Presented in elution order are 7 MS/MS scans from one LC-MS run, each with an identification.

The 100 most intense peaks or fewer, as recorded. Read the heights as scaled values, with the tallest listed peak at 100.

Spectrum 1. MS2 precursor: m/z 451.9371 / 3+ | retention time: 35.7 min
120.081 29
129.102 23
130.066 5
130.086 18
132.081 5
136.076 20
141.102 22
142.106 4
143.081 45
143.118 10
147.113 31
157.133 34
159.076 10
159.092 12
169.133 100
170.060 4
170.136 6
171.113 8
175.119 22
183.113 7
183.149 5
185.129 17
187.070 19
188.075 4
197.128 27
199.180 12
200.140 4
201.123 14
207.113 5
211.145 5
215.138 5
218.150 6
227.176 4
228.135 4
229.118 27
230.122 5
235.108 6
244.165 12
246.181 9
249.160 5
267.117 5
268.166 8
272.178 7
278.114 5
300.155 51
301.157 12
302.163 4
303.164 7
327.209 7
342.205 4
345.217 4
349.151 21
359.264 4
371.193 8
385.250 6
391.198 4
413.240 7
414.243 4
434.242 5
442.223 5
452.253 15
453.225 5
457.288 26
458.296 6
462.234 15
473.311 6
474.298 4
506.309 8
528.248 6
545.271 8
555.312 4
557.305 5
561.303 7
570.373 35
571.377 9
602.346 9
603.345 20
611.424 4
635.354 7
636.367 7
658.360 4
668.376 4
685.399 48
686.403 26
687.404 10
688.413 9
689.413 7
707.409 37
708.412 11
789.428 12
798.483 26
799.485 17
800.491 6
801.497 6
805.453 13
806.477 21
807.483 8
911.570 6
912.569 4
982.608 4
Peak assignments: y1 +K (147.113) | y2 +P (244.165) | y4 +GR (457.288) | y5 +L (570.373) | y6 +D (685.399) | y7 +I (798.483) | y8 +L (911.570) | y9 +A (982.608) | b2 +AA (143.081) | b4 +LD (371.193) | b6 +AL (555.312) | y1-H2O (129.102) | y1-NH3 (130.086) | y6-NH3 (668.376) | int(ALD) (300.155) | int(LID) (342.205) | int(LDAL) (413.240) | int(ALD) isotope (301.157) | int(ALD) 2nd isotope (302.163) | int(LDAL) isotope (414.243) | y4 isotope (458.296) | y5 isotope (571.377) | y6 isotope (686.403) | y6 2nd isotope (687.404) | y7 isotope (799.485) | y7 2nd isotope (800.491) | y8 isotope (912.569)
Candidates, best first:
  AALDALIDLGRPK via the M+1 peak (prob. 0.99)

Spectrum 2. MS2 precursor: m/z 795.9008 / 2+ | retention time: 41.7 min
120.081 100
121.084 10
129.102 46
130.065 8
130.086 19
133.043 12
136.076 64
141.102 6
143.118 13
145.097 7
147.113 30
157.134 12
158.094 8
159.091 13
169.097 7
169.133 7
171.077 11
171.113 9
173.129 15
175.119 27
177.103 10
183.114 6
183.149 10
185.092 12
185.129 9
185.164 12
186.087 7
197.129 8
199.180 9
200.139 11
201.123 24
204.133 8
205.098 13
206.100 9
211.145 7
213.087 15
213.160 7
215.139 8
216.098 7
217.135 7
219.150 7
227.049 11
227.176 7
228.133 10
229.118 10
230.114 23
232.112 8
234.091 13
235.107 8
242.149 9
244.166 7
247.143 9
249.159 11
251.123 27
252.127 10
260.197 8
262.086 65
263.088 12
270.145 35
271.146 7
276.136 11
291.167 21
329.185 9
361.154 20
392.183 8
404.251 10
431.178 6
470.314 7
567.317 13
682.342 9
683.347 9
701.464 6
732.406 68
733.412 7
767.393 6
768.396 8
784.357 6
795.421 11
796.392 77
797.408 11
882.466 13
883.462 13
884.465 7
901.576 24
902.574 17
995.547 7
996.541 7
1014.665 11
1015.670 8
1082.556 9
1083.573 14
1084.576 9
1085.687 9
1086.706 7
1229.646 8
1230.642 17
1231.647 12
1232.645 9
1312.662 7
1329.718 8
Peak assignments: y1 +K (147.113) | y2 +G (204.133) | y3 +S (291.167) | y4 +L (404.251) | y5 +Y (567.317) | y6 +D (682.342) | y8 +SI (882.466) | y9 +L (995.547) | y11 +FS (1229.646) | b2 +TC(+57.02) (262.086) | b3 +V (361.154) | y1-H2O (129.102) | y1-NH3 (130.086) | a2 (234.091) | int(IDY) (392.183) | immonium F (120.081) | immonium C(cam) (133.043) | immonium Y (136.076) | immonium F isotope (121.084) | b2 isotope (263.088) | y6 isotope (683.347) | y8 isotope (883.462) | y8 2nd isotope (884.465) | y11 isotope (1230.642) | y11 2nd isotope (1231.647) | y11 3rd isotope (1232.645)
Candidates, best first:
  TC(+57.02)VFSLSIDYLSGK via the M+1 peak (prob. 0.99)

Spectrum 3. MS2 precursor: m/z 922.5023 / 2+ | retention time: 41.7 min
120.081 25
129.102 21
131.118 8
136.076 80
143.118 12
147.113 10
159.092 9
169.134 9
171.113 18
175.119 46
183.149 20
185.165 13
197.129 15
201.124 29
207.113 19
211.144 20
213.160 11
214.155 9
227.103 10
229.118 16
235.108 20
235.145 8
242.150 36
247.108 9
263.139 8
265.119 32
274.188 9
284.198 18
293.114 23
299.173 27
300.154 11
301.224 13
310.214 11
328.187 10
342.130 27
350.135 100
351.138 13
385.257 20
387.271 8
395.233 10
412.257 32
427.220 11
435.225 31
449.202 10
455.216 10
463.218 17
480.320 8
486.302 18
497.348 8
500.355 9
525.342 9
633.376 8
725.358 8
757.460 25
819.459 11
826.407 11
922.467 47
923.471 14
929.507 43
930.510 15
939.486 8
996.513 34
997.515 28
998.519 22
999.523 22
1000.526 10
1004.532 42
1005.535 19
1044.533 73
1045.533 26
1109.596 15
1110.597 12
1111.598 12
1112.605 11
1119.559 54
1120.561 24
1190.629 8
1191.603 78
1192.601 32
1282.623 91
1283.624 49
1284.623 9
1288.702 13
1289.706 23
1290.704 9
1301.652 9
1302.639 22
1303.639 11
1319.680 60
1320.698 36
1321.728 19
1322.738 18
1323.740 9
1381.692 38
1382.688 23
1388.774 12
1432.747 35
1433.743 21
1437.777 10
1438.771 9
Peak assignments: y1 +R (175.119) | y2 +V (274.188) | y3 +L (387.271) | y4 +L (500.355) | y6 +QE (757.460) | y8 +GD (929.507) | y9 +N(+0.98) (1044.533) | y10 +F (1191.603) | y12 +LQ (1432.747) | b2 +LG (171.113) | b3 +L (284.198) | b4 +Q (412.257) | b5 +L (525.342) | y11-H2O (1301.652) | y11-NH3 (1302.639) | b4-NH3 (395.233) | a2 (143.118) | a5 (497.348) | int(GLQ) (299.173) | immonium F (120.081) | y8 isotope (930.510) | y9 isotope (1045.533) | y10 isotope (1192.601) | y11-NH3 isotope (1303.639) | y12 isotope (1433.743)
Candidates, best first:
  LGLQLQFN(+0.98)GDQELLVR (prob. 0.99)

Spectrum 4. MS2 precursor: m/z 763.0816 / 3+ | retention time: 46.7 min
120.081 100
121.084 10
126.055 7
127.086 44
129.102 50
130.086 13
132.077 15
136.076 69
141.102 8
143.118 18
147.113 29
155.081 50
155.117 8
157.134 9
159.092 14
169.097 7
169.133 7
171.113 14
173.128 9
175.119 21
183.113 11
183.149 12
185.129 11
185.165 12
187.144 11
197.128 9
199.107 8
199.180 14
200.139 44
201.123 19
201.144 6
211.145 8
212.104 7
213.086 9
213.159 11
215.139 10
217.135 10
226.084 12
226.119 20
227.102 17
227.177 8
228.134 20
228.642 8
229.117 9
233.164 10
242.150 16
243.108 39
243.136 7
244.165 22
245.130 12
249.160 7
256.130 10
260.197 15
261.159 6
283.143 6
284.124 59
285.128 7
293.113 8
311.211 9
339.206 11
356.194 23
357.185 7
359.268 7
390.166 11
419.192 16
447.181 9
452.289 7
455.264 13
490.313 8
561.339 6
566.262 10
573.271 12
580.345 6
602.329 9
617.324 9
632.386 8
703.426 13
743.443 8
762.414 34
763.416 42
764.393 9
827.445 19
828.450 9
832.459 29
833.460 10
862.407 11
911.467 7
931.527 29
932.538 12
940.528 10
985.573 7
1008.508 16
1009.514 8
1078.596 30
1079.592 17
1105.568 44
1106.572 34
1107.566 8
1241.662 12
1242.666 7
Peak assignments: y1 +K (147.113) | y2 +P (244.165) | y6 (617.324) | y8 +FF (911.467) | y9 +P (1008.508) | y10 +P (1105.568) | b2 +NQ (243.108) | b3 +I (356.194) | b4 +V (455.264) | b5 +F (602.329) | b8 +PAG (827.445) | b9 +I (940.528) | y1-H2O (129.102) | y1-NH3 (130.086) | b2-NH3 (226.084) | int(PAG) (226.119) | int(AGI) (242.150) | int(ILQP) (452.289) | int(PAGILQ) (580.345) | immonium F (120.081) | immonium F isotope (121.084) | b8 isotope (828.450) | y9 isotope (1009.514) | y10 isotope (1106.572) | y10 2nd isotope (1107.566)
Candidates, best first:
  NQIVFPAGILQPPFFSASQPK via the M+1 peak (prob. 0.99)

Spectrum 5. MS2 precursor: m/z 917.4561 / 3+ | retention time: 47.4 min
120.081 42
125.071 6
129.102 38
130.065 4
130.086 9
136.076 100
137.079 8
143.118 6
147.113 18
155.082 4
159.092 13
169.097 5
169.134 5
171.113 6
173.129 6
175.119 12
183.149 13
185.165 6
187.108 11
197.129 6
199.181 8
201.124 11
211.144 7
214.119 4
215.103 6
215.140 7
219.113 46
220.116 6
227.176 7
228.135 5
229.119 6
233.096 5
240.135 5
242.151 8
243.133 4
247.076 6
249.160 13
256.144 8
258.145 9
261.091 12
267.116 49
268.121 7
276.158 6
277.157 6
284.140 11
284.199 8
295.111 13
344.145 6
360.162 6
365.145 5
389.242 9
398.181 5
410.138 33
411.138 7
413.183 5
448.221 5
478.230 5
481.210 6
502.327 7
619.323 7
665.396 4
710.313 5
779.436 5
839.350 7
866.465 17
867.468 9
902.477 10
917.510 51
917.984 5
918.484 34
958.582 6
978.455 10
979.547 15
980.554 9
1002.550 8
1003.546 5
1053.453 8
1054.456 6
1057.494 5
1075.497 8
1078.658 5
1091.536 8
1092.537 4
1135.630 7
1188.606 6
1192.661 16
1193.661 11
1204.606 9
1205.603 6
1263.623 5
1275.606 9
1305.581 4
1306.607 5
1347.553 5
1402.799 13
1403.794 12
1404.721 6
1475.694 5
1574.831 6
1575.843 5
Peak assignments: y1 +K (147.113) | y2 +E (276.158) | y3 +L (389.242) | y4 +L (502.327) | y5 +Y (665.396) | y6 +N (779.436) | y7 +S (866.465) | y8 +I (979.547) | y10 +GV (1135.630) | y11 +G (1192.661) | y13 +PL (1402.799) | y15 +GD (1574.831) | b2 +YM (295.111) | b3 +D (410.138) | b11 (1347.553) | y1-H2O (129.102) | y1-NH3 (130.086) | y2-H2O (258.145) | a2 (267.116) | int(GGV) (214.119) | int(LGG) (228.135) | int(DVE) (344.145) | int(SNY) (365.145) | int(DFKG) (448.221) | int(ISNY) (478.230) | immonium F (120.081) | immonium Y (136.076) | immonium Y isotope (137.079) | a2 isotope (268.121) | b3 isotope (411.138) | y7 isotope (867.468) | y8 isotope (980.554) | y11 isotope (1193.661) | y13 isotope (1403.794) | y15 isotope (1575.843)
Candidates, best first:
  YMDVEFDFKGDPLGGVISNYLLEK via the M+1 peak (prob. 0.99)

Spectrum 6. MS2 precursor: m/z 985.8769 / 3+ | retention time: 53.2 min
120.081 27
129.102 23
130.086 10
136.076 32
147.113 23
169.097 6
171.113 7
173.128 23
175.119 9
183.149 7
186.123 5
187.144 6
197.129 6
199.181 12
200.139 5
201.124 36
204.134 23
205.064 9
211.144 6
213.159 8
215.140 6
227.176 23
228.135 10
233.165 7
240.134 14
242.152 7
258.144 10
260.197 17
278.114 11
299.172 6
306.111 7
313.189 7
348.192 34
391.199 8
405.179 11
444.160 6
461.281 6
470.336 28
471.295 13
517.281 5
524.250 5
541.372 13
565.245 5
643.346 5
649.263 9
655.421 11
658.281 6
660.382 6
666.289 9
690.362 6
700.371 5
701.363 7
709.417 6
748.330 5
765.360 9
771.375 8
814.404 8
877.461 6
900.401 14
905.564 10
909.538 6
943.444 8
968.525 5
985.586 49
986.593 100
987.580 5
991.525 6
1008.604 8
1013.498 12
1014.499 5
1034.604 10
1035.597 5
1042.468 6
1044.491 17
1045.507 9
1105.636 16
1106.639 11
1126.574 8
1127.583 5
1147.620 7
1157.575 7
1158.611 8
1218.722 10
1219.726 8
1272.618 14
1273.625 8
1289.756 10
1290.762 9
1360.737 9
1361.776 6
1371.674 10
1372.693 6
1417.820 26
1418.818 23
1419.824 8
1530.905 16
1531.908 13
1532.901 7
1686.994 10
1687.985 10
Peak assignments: y1 +K (147.113) | y2 +I (260.197) | y3++ +I (187.144) | y5 +PA (541.372) | y6 +N (655.421) | y8 +HI (905.564) | y9 +E (1034.604) | y10 +A (1105.636) | y11 +L (1218.722) | y12 +A (1289.756) | y14 +GA (1417.820) | y14++ (709.417) | y15 +I (1530.905) | y17 +GV (1686.994) | b2 +VT (201.124) | b3 +G (258.144) | b4 +M(+15.99) (405.179) | b6 +FN (666.289) | b7 +V (765.360) | b9 +YN (1042.468) | y1-H2O (129.102) | y1-NH3 (130.086) | b3-H2O (240.134) | b6-NH3 (649.263) | b7-CH4SO (701.363) | b7-NH3 (748.330) | a2 (173.128) | int(IGA) (242.152) | int(TGM(+15.99)) (306.111) | int(IGAA) (313.189) | int(YNI) (391.199) | int(FNVY) (524.250) | immonium F (120.081) | immonium Y (136.076) | y10 isotope (1106.639) | y11 isotope (1219.726) | y12 isotope (1290.762) | y14 isotope (1418.818) | y14 2nd isotope (1419.824) | y15 isotope (1531.908) | y15 2nd isotope (1532.901) | y17 isotope (1687.985)
Candidates, best first:
  VTGM(+15.99)FNVYNILGVIGAALAEHINPAIIK via the M+1 peak (prob. 0.98)

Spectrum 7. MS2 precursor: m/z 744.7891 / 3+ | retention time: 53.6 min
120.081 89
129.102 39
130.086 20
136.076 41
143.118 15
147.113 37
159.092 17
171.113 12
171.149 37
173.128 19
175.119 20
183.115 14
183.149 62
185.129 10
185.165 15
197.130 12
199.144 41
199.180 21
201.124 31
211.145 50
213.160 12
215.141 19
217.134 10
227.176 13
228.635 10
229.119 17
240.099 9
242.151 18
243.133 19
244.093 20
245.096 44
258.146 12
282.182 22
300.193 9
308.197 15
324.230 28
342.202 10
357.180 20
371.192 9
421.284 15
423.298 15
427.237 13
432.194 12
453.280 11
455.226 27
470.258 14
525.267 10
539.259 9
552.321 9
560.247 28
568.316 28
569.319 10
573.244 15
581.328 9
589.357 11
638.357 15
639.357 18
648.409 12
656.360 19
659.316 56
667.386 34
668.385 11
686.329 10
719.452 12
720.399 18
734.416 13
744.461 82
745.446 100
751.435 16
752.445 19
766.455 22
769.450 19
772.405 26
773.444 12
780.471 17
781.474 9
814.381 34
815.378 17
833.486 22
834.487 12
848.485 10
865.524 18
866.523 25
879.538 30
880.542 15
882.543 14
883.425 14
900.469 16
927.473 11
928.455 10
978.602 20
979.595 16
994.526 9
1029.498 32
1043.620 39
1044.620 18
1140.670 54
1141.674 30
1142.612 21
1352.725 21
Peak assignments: y1 +K (147.113) | y5 (589.357) | y6 +M (720.399) | y7 +I (833.486) | y9 +PI (1043.620) | y10 +P (1140.670) | b2 +VV (199.144) | b7 (766.455) | b8 +L (879.538) | b9 +V (978.602) | y1-H2O (129.102) | y1-NH3 (130.086) | y2-H2O (258.146) | a2 (171.149) | p+++ (744.461) | y7 isotope (834.487) | b8 isotope (880.542) | y9 isotope (1044.620) | y10 isotope (1141.674)
Candidates, best first:
  VVLPM(+15.99)PILVLPPIIMSILEK via the M+1 peak (prob. 0.99)

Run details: The digesting enzyme was trypsin. Data were collected with HCD fragmentation on Q Exactive HF.